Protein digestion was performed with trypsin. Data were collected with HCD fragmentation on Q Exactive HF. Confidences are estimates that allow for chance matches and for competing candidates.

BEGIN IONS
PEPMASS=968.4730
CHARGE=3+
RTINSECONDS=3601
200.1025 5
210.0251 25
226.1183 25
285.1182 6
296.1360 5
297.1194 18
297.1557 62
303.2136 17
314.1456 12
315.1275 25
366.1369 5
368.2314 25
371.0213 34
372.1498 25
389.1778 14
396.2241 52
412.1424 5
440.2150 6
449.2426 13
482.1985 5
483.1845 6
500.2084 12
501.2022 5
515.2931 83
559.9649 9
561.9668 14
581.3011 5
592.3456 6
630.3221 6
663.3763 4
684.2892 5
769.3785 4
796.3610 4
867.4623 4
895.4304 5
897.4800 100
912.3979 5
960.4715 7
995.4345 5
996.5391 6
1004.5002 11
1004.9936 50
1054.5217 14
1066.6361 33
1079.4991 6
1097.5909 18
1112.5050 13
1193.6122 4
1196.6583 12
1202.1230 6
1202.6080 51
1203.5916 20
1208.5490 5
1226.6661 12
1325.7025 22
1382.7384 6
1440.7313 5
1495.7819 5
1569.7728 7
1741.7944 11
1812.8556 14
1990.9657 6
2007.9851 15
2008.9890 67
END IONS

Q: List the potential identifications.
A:
1) DAQGQPQAVPVAGDEN(+0.98)EVTVPGLDPDRK [99%]

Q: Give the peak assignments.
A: y8 (897.4800); y4 (515.2931); y19 (2008.9890); int. PQA (297.1557); int. PQAV (396.2241); y23++ (1202.6080); y19++ (1004.9936); int. QP (226.1183); b4 (372.1498); b3 (315.1275); y12 (1325.7025); y10 (1097.5909); b3-H2O (297.1194); y2 (303.2136); y17 (1812.8556); y20++ (1054.5217); y8++ (449.2426); int. QGQ (314.1456); b5 (500.2084); y11 (1196.6583); y16 (1741.7944); y14 (1569.7728); int. PQAVPV (592.3456); y19-H2O (1990.9657); b5-NH3 (483.1845); y5 (630.3221); y9 (996.5391); int. PVAGD (440.2150); y13 (1440.7313); b9 (895.4304); b5-H2O (482.1985); int. AQ (200.1025); y23-H2O++ (1193.6122); b8 (796.3610)

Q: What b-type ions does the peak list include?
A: b3, b4, b5, b8 and b9.

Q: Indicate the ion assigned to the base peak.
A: That's y8 at m/z 897.4800, in other words the last 8 residues (PGLDPDRK), charge 1+.

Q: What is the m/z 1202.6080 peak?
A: Peak m/z 1202.6080 -> y23++: the last 23 residues (PQAVPVAGDENEVTVPGLDPDRK), charge 2+.

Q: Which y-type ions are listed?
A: y2, y4, y5, y8, y9, y10, y11, y12, y13, y14, y16, y17, y19, y20 and y23.